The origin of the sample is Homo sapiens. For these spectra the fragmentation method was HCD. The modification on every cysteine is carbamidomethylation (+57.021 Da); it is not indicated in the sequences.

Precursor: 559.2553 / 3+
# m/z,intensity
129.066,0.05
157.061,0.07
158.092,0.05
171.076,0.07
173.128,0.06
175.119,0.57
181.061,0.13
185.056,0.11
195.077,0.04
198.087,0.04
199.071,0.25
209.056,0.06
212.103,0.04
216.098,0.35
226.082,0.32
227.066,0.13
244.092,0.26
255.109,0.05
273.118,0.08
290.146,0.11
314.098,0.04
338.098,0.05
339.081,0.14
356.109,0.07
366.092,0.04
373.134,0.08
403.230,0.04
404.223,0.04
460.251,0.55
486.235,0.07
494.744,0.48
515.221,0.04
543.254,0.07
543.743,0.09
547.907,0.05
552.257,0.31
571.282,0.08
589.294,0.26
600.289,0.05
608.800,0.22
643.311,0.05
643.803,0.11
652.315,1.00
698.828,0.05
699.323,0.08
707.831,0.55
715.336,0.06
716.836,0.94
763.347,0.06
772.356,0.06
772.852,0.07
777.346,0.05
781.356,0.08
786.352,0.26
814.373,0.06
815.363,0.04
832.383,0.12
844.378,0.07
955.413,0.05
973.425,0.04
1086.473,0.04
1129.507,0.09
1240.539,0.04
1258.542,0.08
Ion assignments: 175.119 y1 | 290.146 y2 | 403.230 y3 | 460.251 y4 | 589.294 y5 | 832.383 y7 | 494.744 y8++ | 552.257 y9++ | 608.800 y10++ | 652.315 y11++ | 716.836 y12++ | 781.356 y13++ | 244.092 b2 | 373.134 b3 | 844.378 b7 | 158.092 y1-NH3 | 273.118 y2-NH3 | 571.282 y5-H2O | 814.373 y7-H2O | 486.235 y8-NH3++ | 1086.473 y9-NH3 | 543.254 y9-H2O++ | 543.743 y9-NH3++ | 600.289 y10-NH3++ | 643.311 y11-H2O++ | 643.803 y11-NH3++ | 707.831 y12-H2O++ | 772.356 y13-H2O++ | 226.082 b2-H2O | 227.066 b2-NH3 | 356.109 b3-NH3 | 216.098 a2 | 515.221 int. DRNE | 772.852 y13-H2O++ isotope
Plausible peptides:
  NEESLDRNEEGLDR 99%
Mods: none
Error: -0.3 ppm
Share of listed intensity explained: 77%
Protein match: A-kinase anchor protein 1, mitochondrial (AKAP1, Q92667)
Organism: Homo sapiens